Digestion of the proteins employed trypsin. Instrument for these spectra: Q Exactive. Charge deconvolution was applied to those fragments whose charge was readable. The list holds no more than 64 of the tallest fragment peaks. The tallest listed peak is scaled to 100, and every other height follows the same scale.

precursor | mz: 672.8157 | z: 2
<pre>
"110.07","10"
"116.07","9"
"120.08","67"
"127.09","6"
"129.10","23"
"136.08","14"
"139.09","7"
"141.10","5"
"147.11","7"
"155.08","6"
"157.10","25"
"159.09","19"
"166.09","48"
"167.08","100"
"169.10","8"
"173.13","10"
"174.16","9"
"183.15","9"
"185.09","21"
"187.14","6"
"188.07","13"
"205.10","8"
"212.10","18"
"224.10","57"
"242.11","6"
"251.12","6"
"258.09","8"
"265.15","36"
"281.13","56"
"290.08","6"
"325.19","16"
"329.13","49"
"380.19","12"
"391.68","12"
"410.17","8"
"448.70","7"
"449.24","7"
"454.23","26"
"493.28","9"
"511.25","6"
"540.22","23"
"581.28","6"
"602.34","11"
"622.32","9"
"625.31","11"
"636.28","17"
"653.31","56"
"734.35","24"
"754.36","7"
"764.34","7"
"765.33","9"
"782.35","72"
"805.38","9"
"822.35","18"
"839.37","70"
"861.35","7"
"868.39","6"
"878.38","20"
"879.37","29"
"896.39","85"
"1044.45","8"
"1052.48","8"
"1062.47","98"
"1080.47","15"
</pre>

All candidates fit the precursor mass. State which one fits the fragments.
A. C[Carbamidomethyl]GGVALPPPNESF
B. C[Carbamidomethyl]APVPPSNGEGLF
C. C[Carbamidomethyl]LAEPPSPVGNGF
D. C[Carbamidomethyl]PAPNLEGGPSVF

D
In terms of matched b and y ions, the counts are 1 for A, 2 for B, 1 for C and 11 for D.

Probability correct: 0.98
Labelled peaks: 167.08 int. PS-H2O, 1062.47 b11-H2O, 896.39 b9, 782.35 b7, 839.37 b8, 120.08 imm(F), 224.10 int. GPS-H2O, 653.31 b6, 329.13 b3, 166.09 y1, 265.15 y2, 879.37 b9-NH3, 454.23 int. PNLE, 157.10 int. PS-CO, 540.22 b5, 185.09 int. PS, 878.38 b9-H2O, 212.10 int. PN, 636.28 b6-NH3, 325.19 int. PNL, 1080.47 b11, 380.19 int. PAPN, 625.31 a6, 622.32 int. PAPNLE, 765.33 b7-NH3, 169.10 int. PA, 258.09 b2, 1052.48 a11, 764.34 b7-H2O, 449.24 y4, 754.36 a7, 511.25 int. PNLEG, 242.11 int. GPS, 155.08 int. GP, 868.39 a9, 127.09 int. GP-CO, 141.10 int. PA-CO